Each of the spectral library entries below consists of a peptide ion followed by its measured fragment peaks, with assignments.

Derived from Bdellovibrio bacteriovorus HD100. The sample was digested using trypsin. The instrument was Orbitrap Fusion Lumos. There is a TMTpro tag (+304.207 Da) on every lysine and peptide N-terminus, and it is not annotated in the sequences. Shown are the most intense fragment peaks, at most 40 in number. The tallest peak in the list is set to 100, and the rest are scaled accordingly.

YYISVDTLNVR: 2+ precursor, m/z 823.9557
110.071 11
226.811 9
226.827 26
230.169 8
305.213 9 cleaved tag
418.297 6
440.281 7 a1
451.318 5
468.277 20 b1
491.312 8
548.372 4
602.361 47 y5
631.341 11 b2
687.435 6
717.384 5 y6
744.421 8 b3
753.405 7
806.466 4
817.493 4
894.468 4
896.474 4
903.488 4 y8
904.489 5 y8 M+1
1017.575 5
1045.547 5 b6
1046.553 10
1179.628 6 y10
1180.630 9
1343.697 4
1418.728 9
1474.769 6
1475.754 12
1486.768 6
1490.787 13
1491.793 26
1492.790 100
1516.730 5
1518.745 4
1520.799 5
1521.776 5
Probability: 0.99

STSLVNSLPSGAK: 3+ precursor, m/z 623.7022
136.076 41
226.822 34
230.170 21
239.095 18
305.214 16 cleaved tag
382.234 26 y5++
419.244 16
451.320 46 y1
452.283 41
483.318 25
508.341 54
522.357 20 y2
523.319 100
539.860 47
548.374 26
570.859 17
579.379 23 y3
580.327 25 b3
606.380 24
606.878 26
613.323 71
616.396 20
616.897 63
642.397 21
666.419 43
686.383 64
693.410 70 b4
705.924 19
706.426 24
716.463 20
728.350 24
731.368 37
763.463 75 y5
792.478 37 b5
800.426 86
818.397 20
842.392 26
939.410 16
956.435 42
975.541 18 b7-H2O
Probability: 0.99

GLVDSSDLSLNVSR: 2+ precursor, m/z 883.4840
226.822 33
230.169 6
245.124 6 y2-NH3
262.150 7 y2
305.214 5 cleaved tag
362.236 14 b1
447.324 6 a2
451.318 5
475.261 6 y4
475.318 20 b2
574.388 13 b3
675.375 7 y6
689.413 25 b4
788.459 52 y7
874.477 5 p-H2O++
874.978 18 p-NH3++
978.505 23 b7
1077.550 40 y10
1078.553 49 y10 M+1
1092.586 5
1160.607 5 b9-H2O
1178.624 5 b9
1192.578 11 y11
1193.581 14 y11 M+1
1291.655 5 y12
1292.650 12
1405.738 10 b11
1462.749 7
1534.785 8
1537.793 8
1587.814 9
1588.804 16
1591.813 11
1594.811 6
1604.810 16
1605.823 77
1608.829 26
1609.833 100
1611.839 46
1637.834 6
Probability: 0.99

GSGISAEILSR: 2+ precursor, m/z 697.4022
175.118 16 y1
226.822 21
230.169 6
245.124 4 y2-NH3
305.213 5 cleaved tag
358.208 6 y3-NH3
361.183 11
362.236 3 b1
380.219 4
453.745 4
488.318 19 y4
506.289 3 b3
604.361 6
619.372 11 b4
641.340 7
659.398 4
688.397 18 y6
703.429 6
706.404 6 b5
758.465 5
775.427 6 y7
777.440 8 b6
906.483 27 b7
945.542 5 y9
963.490 6
1019.567 9 b8
1032.570 5 y10
1089.589 4
1132.651 4 b9
1161.627 3
1164.633 9
1166.593 4
1215.639 11
1221.647 9
1232.659 59
1233.658 93
1234.642 22
1236.667 100
1238.668 78
1240.636 33
Probability: 0.99

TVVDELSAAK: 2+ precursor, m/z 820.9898
226.822 100
230.170 34
305.214 20 cleaved tag
362.235 8
388.287 6
406.262 38 b1
440.188 6
451.319 61 y1
477.335 6 a2
487.319 7 b2-H2O
505.330 36 b2
522.357 34 y2
576.405 6 a3
593.393 27 y3
604.399 27 b3
680.425 36 y4
719.348 7
719.425 52 b4
745.381 6
793.511 19 y5
811.985 16 p-H2O++
848.468 43 b5
922.551 30 y6
961.552 37 b6
1030.578 8 b7-H2O
1037.576 28 y7
1048.582 24 b7
1101.609 18 b8-H2O
1119.621 16 b8
1136.648 16 y8
1190.657 27 b9
1235.717 12 y9
1336.757 7
1411.806 9
1467.845 7
1468.829 7
1479.839 27
1483.850 47
1485.854 97
1486.638 8
Probability: 0.99

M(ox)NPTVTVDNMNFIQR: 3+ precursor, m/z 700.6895
120.081 26 imm F
136.075 21
206.231 6
216.118 7
226.822 100
230.170 7
246.093 6
303.179 8 y2
305.214 12 cleaved tag
355.070 7
359.697 8
365.181 10
373.696 18
376.766 7
382.701 8
403.977 6
421.245 6
451.319 41
452.248 15 b1
479.554 6
530.756 6
563.329 6 y4
566.292 42 b2
566.347 28
623.859 6
677.378 7 y5
691.377 6
713.415 11
720.358 6
741.366 10
746.384 10 b4-H2O
784.378 6
805.876 15
870.434 7
922.457 9 y7
923.455 10 y7 M+1
971.494 8
1037.484 13 y8
1136.540 7 y9
1237.602 14 y10
Probability: 0.99